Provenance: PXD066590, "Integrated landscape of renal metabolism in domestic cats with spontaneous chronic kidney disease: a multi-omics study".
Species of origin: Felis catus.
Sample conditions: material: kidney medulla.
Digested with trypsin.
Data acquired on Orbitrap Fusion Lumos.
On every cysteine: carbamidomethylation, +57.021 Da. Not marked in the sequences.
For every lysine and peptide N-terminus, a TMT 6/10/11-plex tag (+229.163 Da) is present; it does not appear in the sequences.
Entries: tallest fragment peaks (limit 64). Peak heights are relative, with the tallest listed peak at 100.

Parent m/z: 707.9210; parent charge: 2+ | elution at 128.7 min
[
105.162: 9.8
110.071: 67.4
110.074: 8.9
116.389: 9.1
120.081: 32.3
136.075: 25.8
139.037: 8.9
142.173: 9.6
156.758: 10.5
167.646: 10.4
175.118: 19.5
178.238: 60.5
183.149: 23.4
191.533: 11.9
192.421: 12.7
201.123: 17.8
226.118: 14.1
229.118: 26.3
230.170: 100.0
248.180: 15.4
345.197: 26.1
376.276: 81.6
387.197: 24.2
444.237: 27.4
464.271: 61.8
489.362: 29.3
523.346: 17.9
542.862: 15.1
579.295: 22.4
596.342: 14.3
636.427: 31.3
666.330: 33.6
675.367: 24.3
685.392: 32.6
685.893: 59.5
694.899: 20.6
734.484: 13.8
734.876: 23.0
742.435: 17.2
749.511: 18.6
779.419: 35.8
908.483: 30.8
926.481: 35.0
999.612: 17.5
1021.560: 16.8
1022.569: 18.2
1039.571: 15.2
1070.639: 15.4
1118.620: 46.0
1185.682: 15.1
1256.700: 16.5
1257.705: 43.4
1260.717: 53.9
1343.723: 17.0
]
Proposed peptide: DAYSIFLK (0.99)
Mods: only the fixed ones; Error: +0.1 ppm; Explained intensity: 40%; Bond coverage: 7 of 7
Identified fragments:
  120.081 immonium F
  136.075 immonium Y
  230.170 whole tag
  345.197 b1
  376.276 y1
  489.362 y2
  579.295 b3
  636.427 y3
  666.330 b4
  749.511 y4
  779.419 b5
  908.483 b6-H2O
  926.481 b6
  999.612 y6
  1021.560 b7-H2O
  1022.569 b7-H2O+i
  1039.571 b7
  1070.639 y7